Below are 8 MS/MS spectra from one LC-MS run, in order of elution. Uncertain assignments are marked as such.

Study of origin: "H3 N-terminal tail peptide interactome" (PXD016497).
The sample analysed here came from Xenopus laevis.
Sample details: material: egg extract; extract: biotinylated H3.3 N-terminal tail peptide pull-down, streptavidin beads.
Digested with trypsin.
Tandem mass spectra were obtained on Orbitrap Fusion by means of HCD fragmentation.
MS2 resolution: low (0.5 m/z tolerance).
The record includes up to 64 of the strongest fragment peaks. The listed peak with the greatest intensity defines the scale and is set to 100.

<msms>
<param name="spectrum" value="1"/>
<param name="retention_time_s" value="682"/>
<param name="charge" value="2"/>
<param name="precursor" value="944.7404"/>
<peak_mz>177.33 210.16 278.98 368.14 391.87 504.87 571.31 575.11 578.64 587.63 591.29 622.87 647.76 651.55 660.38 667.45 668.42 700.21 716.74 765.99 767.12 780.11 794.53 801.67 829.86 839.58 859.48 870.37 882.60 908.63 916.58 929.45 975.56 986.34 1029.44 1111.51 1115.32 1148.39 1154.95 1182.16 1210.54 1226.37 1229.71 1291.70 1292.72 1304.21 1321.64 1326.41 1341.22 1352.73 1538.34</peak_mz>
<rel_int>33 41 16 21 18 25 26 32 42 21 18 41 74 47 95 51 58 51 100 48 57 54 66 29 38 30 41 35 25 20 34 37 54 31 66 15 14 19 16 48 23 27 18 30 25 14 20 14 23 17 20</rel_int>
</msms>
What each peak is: no assignments
Assignment: no peptide assigned
Measured neutral mass: 1887.466 Da

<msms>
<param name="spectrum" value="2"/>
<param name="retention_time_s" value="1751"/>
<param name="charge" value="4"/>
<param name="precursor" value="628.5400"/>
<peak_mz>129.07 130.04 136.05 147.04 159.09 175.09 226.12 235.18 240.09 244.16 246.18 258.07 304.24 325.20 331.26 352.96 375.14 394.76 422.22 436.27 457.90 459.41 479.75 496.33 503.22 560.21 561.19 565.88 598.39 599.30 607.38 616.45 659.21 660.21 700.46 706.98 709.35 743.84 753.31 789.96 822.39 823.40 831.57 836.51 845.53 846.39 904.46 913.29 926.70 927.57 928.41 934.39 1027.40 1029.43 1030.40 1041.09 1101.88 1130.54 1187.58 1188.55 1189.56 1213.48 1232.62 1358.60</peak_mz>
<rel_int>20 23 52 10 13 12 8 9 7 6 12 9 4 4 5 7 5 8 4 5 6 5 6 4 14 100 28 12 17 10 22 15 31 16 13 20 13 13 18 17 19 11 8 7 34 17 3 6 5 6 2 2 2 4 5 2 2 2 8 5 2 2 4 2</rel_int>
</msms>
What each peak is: no assignments
Assignment: none found
Measured neutral mass: 2510.131 Da

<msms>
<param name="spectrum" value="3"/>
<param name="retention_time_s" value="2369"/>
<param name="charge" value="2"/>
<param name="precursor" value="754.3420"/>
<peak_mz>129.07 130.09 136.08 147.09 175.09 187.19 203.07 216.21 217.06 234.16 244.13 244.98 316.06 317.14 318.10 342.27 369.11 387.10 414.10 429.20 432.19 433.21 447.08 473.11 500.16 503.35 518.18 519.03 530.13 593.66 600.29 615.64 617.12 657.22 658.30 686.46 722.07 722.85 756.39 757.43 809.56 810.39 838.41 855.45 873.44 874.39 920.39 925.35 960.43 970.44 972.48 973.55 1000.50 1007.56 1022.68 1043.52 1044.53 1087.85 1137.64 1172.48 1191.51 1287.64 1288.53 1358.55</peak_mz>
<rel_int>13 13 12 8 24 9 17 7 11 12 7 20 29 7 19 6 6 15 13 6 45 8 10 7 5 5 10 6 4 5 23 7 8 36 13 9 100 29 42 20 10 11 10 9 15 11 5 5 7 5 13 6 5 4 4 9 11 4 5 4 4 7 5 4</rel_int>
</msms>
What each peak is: no assignments
Assignment: unknown
Measured neutral mass: 1506.669 Da

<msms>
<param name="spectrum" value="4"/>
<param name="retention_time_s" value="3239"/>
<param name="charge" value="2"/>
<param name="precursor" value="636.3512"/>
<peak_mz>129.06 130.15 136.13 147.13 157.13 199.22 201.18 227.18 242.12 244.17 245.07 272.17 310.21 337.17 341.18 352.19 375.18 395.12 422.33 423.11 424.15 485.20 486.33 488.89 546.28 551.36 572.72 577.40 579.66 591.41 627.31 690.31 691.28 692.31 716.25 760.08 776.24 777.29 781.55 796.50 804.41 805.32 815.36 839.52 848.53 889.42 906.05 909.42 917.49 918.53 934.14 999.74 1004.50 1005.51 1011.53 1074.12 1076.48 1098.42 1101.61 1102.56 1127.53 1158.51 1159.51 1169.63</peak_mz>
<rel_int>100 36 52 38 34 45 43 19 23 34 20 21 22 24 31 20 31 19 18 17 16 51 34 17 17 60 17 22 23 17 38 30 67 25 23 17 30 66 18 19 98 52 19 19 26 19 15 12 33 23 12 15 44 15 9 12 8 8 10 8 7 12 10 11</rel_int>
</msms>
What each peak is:
157.13,y1-H2O
337.17,b4-H2O
375.18,y3
551.36,y10++
577.40,y5
627.31,parent-H2O++
691.28,y6
692.31,y6 isotope
804.41,y7
805.32,y7 isotope
917.49,y8
918.53,y8 isotope
1004.50,y9
1005.51,y9 isotope
1101.61,y10
1102.56,y10 isotope
1158.51,y11
1159.51,y11 isotope
Assignment: IGPSILNSDLSR
Estimated confidence: 99%
Elemental formula: C54H94N16O19
Calculated mass: 1270.6881 Da
Explained intensity: 35%
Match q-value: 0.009
Species: Xenopus laevis
Measured neutral mass: 1270.688 Da
Order taken from the database: S8-D9, L10-R12

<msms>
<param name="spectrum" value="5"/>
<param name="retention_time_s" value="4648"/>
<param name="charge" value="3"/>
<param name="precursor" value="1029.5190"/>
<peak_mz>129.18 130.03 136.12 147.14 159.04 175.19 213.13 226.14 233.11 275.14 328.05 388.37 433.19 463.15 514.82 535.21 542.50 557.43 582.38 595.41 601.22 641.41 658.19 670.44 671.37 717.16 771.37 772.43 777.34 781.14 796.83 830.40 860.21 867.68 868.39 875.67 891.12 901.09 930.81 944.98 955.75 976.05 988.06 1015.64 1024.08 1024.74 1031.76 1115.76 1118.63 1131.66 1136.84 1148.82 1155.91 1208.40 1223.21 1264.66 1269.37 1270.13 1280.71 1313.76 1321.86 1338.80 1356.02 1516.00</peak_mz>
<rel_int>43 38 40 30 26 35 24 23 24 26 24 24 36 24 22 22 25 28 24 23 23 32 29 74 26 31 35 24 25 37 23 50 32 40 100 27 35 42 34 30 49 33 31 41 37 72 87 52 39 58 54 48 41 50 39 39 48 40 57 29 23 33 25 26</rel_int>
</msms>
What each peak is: no assignments
Assignment: no reliable match
Measured neutral mass: 3085.535 Da

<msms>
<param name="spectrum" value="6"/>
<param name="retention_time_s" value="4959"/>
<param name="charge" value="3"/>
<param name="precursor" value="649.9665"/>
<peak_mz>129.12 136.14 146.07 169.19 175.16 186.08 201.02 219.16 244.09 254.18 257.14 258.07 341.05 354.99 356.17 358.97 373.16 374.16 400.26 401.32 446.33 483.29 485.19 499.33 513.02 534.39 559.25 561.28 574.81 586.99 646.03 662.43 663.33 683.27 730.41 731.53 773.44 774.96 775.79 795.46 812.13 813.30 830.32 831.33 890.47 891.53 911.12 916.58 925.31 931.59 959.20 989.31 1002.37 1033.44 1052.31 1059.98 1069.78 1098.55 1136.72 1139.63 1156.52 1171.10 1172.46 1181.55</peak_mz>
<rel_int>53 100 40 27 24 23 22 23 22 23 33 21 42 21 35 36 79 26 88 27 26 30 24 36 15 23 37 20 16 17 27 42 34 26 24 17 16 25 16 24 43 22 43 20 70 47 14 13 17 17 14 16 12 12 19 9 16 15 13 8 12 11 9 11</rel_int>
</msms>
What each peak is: no assignments
Assignment: unidentified
Measured neutral mass: 1946.878 Da

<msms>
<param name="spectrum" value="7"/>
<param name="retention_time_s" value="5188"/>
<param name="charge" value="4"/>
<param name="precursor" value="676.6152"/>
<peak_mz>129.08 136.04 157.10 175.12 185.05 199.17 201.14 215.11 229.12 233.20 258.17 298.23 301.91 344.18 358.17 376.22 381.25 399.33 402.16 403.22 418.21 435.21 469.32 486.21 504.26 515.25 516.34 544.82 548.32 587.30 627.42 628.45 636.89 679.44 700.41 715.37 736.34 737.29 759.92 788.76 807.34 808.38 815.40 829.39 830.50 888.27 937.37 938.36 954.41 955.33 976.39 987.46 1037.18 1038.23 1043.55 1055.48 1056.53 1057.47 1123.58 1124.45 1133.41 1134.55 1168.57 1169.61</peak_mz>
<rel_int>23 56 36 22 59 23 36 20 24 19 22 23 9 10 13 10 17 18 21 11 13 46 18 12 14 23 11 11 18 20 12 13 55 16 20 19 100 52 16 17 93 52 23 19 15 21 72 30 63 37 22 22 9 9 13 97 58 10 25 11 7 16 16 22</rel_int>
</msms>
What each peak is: no assignments
Assignment: unassigned
Measured neutral mass: 2702.432 Da

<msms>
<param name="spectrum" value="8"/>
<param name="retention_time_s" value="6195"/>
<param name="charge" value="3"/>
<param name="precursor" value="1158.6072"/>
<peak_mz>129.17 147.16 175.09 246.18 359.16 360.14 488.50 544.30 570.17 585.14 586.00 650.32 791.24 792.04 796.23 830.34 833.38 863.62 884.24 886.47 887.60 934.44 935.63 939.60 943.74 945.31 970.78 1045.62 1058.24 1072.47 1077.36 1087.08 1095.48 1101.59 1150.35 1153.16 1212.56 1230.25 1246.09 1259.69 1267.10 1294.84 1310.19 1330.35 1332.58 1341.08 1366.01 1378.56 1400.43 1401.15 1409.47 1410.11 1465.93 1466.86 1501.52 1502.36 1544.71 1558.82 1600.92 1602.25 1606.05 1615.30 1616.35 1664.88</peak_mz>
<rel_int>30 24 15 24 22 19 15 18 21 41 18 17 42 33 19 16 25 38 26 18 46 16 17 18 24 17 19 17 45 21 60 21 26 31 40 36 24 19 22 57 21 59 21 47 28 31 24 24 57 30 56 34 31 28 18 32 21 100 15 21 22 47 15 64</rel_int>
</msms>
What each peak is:
129.17,y1-H2O
147.16,y1
246.18,y2
359.16,y3
544.30,y5
570.17,b5
796.23,b22+++
863.62,b24+++ or y25+++
886.47,y9 or y17++
887.60,b8 or b25+++
945.31,y27+++
970.78,b18-H2O++
1058.24,y31+++
1087.08,b20++
1212.56,b11-NH3
1294.84,b24++
1330.35,b25++
1366.01,b26++
1409.47,b27++
1465.93,b28++
1501.52,b29++
1606.05,b31-H2O++
1615.30,b31++
Assignment: (ac)-MEGPLAVFGERSTGEVVRSQNVMAAASIANIVK
Estimated confidence: 80%
Measured neutral mass: 3472.800 Da